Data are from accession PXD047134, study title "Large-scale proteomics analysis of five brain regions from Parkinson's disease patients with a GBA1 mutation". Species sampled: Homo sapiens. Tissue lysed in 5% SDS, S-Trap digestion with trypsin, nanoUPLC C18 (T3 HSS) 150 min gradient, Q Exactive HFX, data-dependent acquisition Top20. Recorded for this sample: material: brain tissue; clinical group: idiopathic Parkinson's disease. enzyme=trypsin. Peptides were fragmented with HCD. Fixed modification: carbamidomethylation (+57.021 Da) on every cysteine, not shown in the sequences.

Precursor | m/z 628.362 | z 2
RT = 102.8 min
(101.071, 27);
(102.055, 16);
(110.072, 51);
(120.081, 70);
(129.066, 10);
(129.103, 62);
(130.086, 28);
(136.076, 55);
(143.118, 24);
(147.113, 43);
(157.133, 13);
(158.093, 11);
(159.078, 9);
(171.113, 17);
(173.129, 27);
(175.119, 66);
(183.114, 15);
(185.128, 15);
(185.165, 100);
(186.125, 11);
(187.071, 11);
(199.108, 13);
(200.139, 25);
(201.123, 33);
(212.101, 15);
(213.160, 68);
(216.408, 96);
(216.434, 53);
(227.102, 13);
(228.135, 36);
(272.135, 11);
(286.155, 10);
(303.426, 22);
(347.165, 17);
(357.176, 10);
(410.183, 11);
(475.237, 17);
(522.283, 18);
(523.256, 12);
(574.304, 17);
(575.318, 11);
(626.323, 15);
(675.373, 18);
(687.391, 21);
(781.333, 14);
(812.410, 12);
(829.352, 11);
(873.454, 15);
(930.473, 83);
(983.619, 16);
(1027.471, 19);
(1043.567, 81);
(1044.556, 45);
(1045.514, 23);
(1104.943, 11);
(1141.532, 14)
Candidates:
1. LVLGGELVYHR, probability 99%
Molecular formula: C58H94N16O15
Calculated monoisotopic mass: 1254.7085 Da
Cleavages seen: 7 of 10
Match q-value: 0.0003
Organism: Homo sapiens
Order not shown by the fragments: L1-V2, G5-E6, Y9-H10
Assignments:
102.06: immonium E
110.07: immonium H
136.08: immonium Y
158.09: y1-NH3
175.12: y1
185.17: a2
213.16: b2
228.14: int(LGG)
357.18: int(LGGE)
475.24: y3
522.28: y9++
574.30: y4
687.39: y5
873.45: y7
930.47: y8
1043.57: y9